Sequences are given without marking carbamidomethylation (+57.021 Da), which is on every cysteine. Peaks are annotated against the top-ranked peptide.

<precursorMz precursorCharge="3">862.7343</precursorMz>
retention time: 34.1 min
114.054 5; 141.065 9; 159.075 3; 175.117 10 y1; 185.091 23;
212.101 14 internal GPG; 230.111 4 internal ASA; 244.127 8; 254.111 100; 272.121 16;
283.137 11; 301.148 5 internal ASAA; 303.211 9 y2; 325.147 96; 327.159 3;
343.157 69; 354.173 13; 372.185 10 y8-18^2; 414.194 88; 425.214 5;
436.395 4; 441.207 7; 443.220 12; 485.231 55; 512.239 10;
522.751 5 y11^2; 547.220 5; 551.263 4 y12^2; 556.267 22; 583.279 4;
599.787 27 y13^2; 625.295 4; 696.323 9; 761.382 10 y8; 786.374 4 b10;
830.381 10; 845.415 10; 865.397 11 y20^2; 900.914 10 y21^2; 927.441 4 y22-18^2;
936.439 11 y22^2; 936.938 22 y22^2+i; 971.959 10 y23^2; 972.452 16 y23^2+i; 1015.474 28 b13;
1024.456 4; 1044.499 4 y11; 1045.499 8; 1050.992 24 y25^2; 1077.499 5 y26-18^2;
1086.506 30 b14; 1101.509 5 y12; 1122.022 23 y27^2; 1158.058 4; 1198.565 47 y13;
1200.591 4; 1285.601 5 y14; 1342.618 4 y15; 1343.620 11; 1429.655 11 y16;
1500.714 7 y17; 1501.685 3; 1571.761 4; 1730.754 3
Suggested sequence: [Carbamyl]-AASAAAASAAAASAASGSPGPGEGSAGGEKR
ID confidence: 99%
Elemental formula: C102H168N36O43; Calculated mass: 2585.2066 Da; Bond coverage: 17 of 30; Protein match: Transcription intermediary factor 1-beta (TRIM28, Q13263); Protein's organism: Homo sapiens; Observed mass: 2585.181 Da; Stretches of unproven order: A1-A4, A7-S8, A12-S13, P21-E23, G24-E29

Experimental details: Origin (species): Homo sapiens. Digest: trypsin. Fragmentation = HCD.